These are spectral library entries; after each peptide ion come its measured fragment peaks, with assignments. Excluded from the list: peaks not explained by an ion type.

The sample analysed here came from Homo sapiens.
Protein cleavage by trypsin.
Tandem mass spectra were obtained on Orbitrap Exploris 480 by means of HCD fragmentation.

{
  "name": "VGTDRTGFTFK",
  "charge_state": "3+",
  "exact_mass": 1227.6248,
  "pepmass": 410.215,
  "mzs": [120.08,129.10,565.28,147.11,130.09,294.18,556.28,157.10,536.77,395.23,428.74,700.36,276.17,131.08,159.08,430.20,486.25],
  "intensities": [999,823,662,619,431,267,234,122,107,72,63,57,52,46,44,40,29],
  "annotation": ["immonium F","a2","y10++","y1","y1-NH3","y2","y10-H2O++","b2","y9++","y3","y7++","y6","y2-H2O","internal GT-CO","internal GT","internal GTDR","y8++"]
}
Estimated probability: 99%